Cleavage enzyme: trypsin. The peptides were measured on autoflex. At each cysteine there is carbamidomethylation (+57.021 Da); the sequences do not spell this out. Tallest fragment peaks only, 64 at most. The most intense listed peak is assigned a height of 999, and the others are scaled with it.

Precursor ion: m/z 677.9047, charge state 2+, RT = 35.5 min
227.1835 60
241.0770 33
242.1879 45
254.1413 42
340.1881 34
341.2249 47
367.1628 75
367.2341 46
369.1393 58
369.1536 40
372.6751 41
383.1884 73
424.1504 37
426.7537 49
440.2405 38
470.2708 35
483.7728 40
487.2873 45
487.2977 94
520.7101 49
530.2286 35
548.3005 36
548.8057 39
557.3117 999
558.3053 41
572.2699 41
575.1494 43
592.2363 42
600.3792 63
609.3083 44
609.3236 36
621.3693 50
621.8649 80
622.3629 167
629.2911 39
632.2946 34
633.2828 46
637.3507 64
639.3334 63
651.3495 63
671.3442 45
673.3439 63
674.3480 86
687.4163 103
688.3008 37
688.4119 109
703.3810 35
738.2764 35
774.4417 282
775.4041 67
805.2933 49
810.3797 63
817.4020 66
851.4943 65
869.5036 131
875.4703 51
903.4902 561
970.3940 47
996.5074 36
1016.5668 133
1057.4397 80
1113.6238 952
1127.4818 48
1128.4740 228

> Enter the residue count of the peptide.
A total of 12 residues.

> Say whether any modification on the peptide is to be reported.
Modifications to report: none.

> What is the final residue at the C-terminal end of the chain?
R = arginine.

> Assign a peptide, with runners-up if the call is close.
1. LKPIESSILAQR: 0.99

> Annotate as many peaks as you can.
242.1879 = b2, 340.1881 = PIE internal, 470.2708 = y4-NH3, 487.2977 = y4, 548.3005 = y10-H2O^2, 548.8057 = y10-NH3^2, 557.3117 = y10^2, 600.3792 = y5, 621.3693 = y11^2, 687.4163 = y6, 774.4417 = y7, 851.4943 = b8-NH3, 903.4902 = y8, 1016.5668 = y9, 1113.6238 = y10

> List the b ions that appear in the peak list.
b2.

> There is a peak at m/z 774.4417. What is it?
m/z 774.4417 is identified as y7, representing the last 7 residues (SSILAQR), charge 1+.

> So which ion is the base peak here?
What appears at m/z 557.3117 is y10^2, namely the last 10 residues (PIESSILAQR), charge 2+.

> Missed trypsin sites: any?
None present.